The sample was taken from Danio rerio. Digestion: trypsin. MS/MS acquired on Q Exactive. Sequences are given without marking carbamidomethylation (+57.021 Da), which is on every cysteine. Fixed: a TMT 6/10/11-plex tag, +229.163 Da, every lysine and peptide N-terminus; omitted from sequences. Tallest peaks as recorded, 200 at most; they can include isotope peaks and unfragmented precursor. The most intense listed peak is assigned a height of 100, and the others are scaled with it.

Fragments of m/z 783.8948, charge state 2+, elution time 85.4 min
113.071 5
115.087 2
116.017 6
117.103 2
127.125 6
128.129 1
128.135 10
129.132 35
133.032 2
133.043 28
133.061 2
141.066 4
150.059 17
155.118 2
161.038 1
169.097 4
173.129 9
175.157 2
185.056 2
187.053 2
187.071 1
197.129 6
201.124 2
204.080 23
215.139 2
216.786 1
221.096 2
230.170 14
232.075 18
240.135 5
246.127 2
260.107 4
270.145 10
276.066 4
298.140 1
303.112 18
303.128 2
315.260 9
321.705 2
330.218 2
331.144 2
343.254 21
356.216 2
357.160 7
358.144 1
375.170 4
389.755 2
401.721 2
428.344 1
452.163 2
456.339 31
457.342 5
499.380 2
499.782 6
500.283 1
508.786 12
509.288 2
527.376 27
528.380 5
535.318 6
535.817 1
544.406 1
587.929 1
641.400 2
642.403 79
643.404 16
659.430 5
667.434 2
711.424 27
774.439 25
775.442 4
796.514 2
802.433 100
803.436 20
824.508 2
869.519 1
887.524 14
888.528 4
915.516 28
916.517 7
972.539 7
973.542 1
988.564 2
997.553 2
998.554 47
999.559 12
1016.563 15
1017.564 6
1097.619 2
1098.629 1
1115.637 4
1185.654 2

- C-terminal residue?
  Methionine, written M.

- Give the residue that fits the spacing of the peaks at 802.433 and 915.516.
  Difference 113.083, in line with leucine or isoleucine (L/I) (residue mass 113.084).

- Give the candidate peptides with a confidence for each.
    LLADCITVCAAM (prob. 99%)

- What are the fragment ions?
  150.059 y1
221.096 y2
452.163 y4
343.254 b1
456.339 b2
527.376 b3
642.403 b4
802.433 b5
915.516 b6
1016.563 b7
1115.637 b8
998.554 b7-H2O
1097.619 b8-H2O
315.260 a1
428.344 a2
499.380 a3
774.439 a5
887.524 a6
988.564 a7
173.129 int(TV-CO)
187.071 int(AD)
197.129 int(IT-H2O)
201.124 int(TV)
204.080 int(CA-CO)
215.139 int(IT)
232.075 int(CA)
260.107 int(VC)
276.066 int(DC)
303.112 int(CAA)
331.144 int(VCA)
357.160 int(CIT-H2O)
375.170 int(CIT)
133.043 immonium C(cam)
230.170 intact tag
127.125 reporter
128.129 reporter
128.135 reporter
129.132 reporter
457.342 b2 isotope
528.380 b3 isotope
643.404 b4 isotope
775.442 a5 isotope
803.436 b5 isotope
888.528 a6 isotope
916.517 b6 isotope
999.559 b7-H2O isotope
1017.564 b7 isotope
1098.629 b8-H2O isotope